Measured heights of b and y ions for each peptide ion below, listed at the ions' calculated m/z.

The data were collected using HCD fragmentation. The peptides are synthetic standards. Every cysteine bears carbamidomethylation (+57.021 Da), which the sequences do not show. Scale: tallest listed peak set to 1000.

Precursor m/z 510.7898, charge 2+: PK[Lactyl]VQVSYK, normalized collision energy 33
147.113/1000 [y1]
263.155/57 [b4^2]
298.176/727 [b2]
310.176/410 [y2]
356.205/61 [b6^2]
397.208/346 [y3]
397.245/365 [b3]
462.263/43 [y7^2]
496.277/216 [y4]
525.303/398 [b4]
624.335/168 [y5]
624.372/140 [b5]
711.404/146 [b6]
723.404/762 [y6]
874.467/108 [b7]
923.520/548 [y7]

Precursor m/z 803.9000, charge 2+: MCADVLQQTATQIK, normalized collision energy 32
147.113/316 [y1]
260.197/258 [y2]
292.078/1000 [b2]
363.116/311 [b3]
388.255/118 [y3]
395.227/6 [y7^2]
459.256/4 [y8^2]
478.142/820 [b4]
489.303/431 [y4]
560.340/222 [y5]
577.211/168 [b5]
661.388/325 [y6]
690.295/149 [b6]
738.380/96 [y13^2]
789.446/469 [y7]
818.354/99 [b7]
917.505/713 [y8]
946.412/20 [b8]
1030.589/816 [y9]
1047.460/5 [b9]
1129.658/314 [y10]
1244.684/265 [y11]
1315.722/438 [y12]
1475.752/47 [y13]

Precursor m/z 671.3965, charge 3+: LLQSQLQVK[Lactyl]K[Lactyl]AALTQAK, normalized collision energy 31
147.113/272 [y1]
218.150/345 [y2]
227.175/322 [b2]
280.674/8 [y5^2]
346.208/243 [y3]
355.234/234 [b3]
442.266/96 [b4]
447.256/454 [y4]
451.769/166 [y8^2]
551.827/299 [y9^2]
560.340/350 [y5]
570.325/175 [b5]
601.361/130 [y10^2]
631.377/605 [y6]
655.888/23 [b10^2]
665.390/50 [y11^2]
683.409/281 [b6]
702.414/1000 [y7]
721.932/9 [y12^2]
783.467/22 [b13^2]
811.467/244 [b7]
829.478/31 [y14^2]
893.507/36 [y15^2]
902.531/699 [y8]
910.536/311 [b8]
1102.647/419 [y9]
1110.652/123 [b9]
1201.715/189 [y10]
1329.774/35 [y11]
1442.858/24 [y12]
1657.948/4 [y14]

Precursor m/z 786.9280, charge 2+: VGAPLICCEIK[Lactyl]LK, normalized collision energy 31
147.113/482 [y1]
157.097/1000 [b2]
228.134/310 [b3]
260.197/322 [y2]
325.187/249 [b4]
438.271/294 [b5]
460.313/691 [y3]
551.355/141 [b6]
573.397/200 [y4]
673.365/9 [y10^2]
702.440/203 [y5]
871.416/41 [b8]
1000.459/198 [b9]
1135.585/10 [y8]
1313.659/91 [b11]
1473.780/4 [y12]

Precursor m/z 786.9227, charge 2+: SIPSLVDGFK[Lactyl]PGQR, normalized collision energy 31
175.119/302 [y1]
201.123/295 [b2]
298.176/612 [b3]
360.199/6 [y3]
385.208/106 [b4]
431.233/26 [y7^2]
457.252/984 [y4]
488.746/7 [y8^2]
498.292/63 [b5]
538.280/18 [y9^2]
597.361/13 [b6]
657.368/298 [y5]
686.865/456 [y12^2]
743.407/60 [y13^2]
804.436/149 [y6]
861.458/663 [y7]
916.477/63 [b9]
976.485/1000 [y8]
1075.553/498 [y9]
1116.594/31 [b10]
1188.637/213 [y10]
1213.646/7 [b11]
1275.669/114 [y11]
1372.722/242 [y12]

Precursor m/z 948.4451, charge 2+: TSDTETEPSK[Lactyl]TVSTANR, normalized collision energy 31
175.119/472 [y1]
189.087/178 [b2]
289.162/116 [y2]
304.114/88 [b3]
360.199/64 [y3]
405.162/104 [b4]
461.247/102 [y4]
518.275/61 [y9^2]
534.204/122 [b5]
548.279/224 [y5]
566.801/78 [y10^2]
635.252/92 [b6]
647.347/173 [y6]
748.395/244 [y7]
764.294/26 [b7]
861.389/20 [b16^2]
1035.543/94 [y9]
1132.596/1000 [y10]
1249.543/62 [b11]
1261.638/122 [y11]
1362.686/114 [y12]
1435.643/32 [b13]
1491.729/59 [y13]
1721.771/9 [b16]

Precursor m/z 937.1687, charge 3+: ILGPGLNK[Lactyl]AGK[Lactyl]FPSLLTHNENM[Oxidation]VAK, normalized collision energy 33
147.113/1000 [y1]
218.150/451 [y2]
227.175/477 [b2]
578.297/276 [y5]
643.332/250 [y11^2]
735.375/583 [y13^2]
808.909/269 [y14^2]
821.382/270 [y7]
937.477/834 [y16^2]
958.441/582 [y8]
972.996/450 [y17^2]
1059.489/540 [y9]
1130.076/347 [y19^2]
1172.573/232 [y10]
1469.742/770 [y13]

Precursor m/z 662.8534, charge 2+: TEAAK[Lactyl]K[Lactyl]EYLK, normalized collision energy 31
147.113/709 [y1]
231.098/1000 [b2]
260.197/208 [y2]
302.135/454 [b3]
423.260/145 [y3]
476.771/155 [y6^2]
512.290/193 [y7^2]
547.808/100 [y8^2]
552.303/152 [y4]
573.288/102 [b5]
612.330/106 [y9^2]
752.419/504 [y5]
773.404/8 [b6]
902.447/25 [b7]
952.535/443 [y6]
1023.572/454 [y7]
1065.510/13 [b8]
1094.609/583 [y8]
1178.594/18 [b9]

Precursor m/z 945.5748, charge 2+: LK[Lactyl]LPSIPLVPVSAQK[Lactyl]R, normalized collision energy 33
175.119/29 [y1]
314.207/597 [b2]
375.235/11 [y2]
427.292/240 [b3]
503.294/12 [y3]
524.344/15 [b4]
574.331/12 [y4]
583.848/13 [y10^2]
611.376/72 [b5]
661.363/28 [y5]
724.460/23 [b6]
760.431/9 [y6]
857.484/414 [y7]
956.552/48 [y8]
1069.636/28 [y9]
1166.689/1000 [y10]
1279.773/39 [y11]
1366.805/32 [y12]
1463.858/513 [y13]
1576.942/68 [y14]

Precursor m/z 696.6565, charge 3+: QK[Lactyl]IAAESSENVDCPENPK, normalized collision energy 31
147.113/1000 [y1]
244.129/61 [y4^2]
244.166/513 [y2]
257.155/4 [b4^2]
292.656/33 [y5^2]
329.182/344 [b2]
357.195/82 [b6^2]
358.208/141 [y3]
372.671/34 [y6^2]
400.711/12 [b7^2]
442.266/83 [b3]
508.748/109 [b9^2]
513.303/156 [b4]
536.740/21 [y9^2]
584.304/523 [y5]
615.304/43 [b11^2]
644.777/85 [y11^2]
713.383/148 [b6]
744.334/103 [y6]
752.833/66 [b13^2]
800.415/74 [b7]
887.447/2 [b8]
922.902/52 [b16^2]
1016.490/97 [b9]
1130.532/16 [b10]
1201.515/3 [y10]

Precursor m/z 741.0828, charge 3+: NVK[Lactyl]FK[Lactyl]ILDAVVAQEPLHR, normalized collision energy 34
175.119/337 [y1]
214.119/187 [b2]
261.661/33 [y4^2]
312.178/128 [y2]
381.213/59 [b5^2]
390.212/24 [y6^2]
414.235/432 [b3]
425.262/21 [y3]
425.730/79 [y7^2]
437.755/48 [b6^2]
475.264/101 [y8^2]
494.297/31 [b7^2]
522.315/715 [y4]
551.811/53 [b8^2]
560.317/22 [y10^2]
561.303/84 [b4]
587.329/40 [b9^2]
636.864/15 [b10^2]
651.357/300 [y5]
674.373/44 [y12^2]
730.915/24 [y13^2]
761.419/267 [b5]
779.416/499 [y6]
830.973/31 [y14^2]
850.453/1000 [y7]
850.467/1000 [b14^2]
874.503/179 [b6]
904.507/33 [y15^2]
949.521/942 [y8]
987.587/30 [b7]
1004.565/48 [y16^2]
1048.590/302 [y9]
1102.614/48 [b8]
1119.627/234 [y10]
1173.651/74 [b9]
1234.654/354 [y11]
1272.720/29 [b10]
1347.738/332 [y12]
1460.822/172 [y13]
1660.938/26 [y14]

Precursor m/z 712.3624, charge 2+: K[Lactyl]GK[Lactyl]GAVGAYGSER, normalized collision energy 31
175.119/169 [y1]
258.145/321 [b2]
304.162/39 [y2]
391.194/49 [y3]
407.227/6 [b8^2]
448.215/157 [y4]
458.261/743 [b3]
483.736/2 [y10^2]
515.282/77 [b4]
583.794/51 [y11^2]
586.320/183 [b5]
611.278/219 [y5]
682.315/138 [y6]
685.388/53 [b6]
739.337/1000 [y7]
742.409/6 [b7]
813.446/17 [b8]
838.405/615 [y8]
909.442/292 [y9]
966.464/966 [y10]
976.510/2 [b9]
1033.531/3 [b10]
1120.563/1 [b11]
1166.580/287 [y11]
1223.601/324 [y12]

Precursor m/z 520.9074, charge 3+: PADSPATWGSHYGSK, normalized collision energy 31
147.113/1000 [y1]
169.097/500 [b2]
234.145/148 [y2]
291.166/122 [y3]
296.148/58 [y5^2]
339.664/122 [y6^2]
368.175/81 [y7^2]
371.156/532 [b4]
454.230/172 [y4]
461.214/399 [y8^2]
511.738/156 [y9^2]
539.246/173 [b6]
547.257/115 [y10^2]
554.246/64 [b11^2]
591.289/135 [y5]
595.783/91 [y11^2]
640.294/268 [b7]
678.321/398 [y6]
696.813/21 [y13^2]
732.331/122 [y14^2]
735.342/897 [y7]
826.373/10 [b8]
921.421/250 [y8]
970.427/24 [b10]
1022.469/240 [y9]
1093.506/135 [y10]
1190.559/104 [y11]

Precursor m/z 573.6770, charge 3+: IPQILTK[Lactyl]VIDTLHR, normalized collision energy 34
156.593/21 [y2^2]
175.119/334 [y1]
211.144/56 [b2]
263.658/33 [y4^2]
312.178/196 [y2]
321.172/75 [y5^2]
339.203/344 [b3]
377.714/121 [y6^2]
425.262/131 [y3]
433.771/60 [b7^2]
452.287/244 [b4]
526.310/540 [y4]
527.306/133 [y8^2]
565.371/75 [b5]
577.830/59 [y9^2]
634.372/24 [y10^2]
641.337/1000 [y5]
666.419/88 [b6]
690.914/41 [y11^2]
754.421/902 [y6]
853.489/407 [y7]
866.535/84 [b7]
965.603/66 [b8]
1053.605/94 [y8]
1154.653/109 [y9]
1267.737/107 [y10]
1380.821/42 [y11]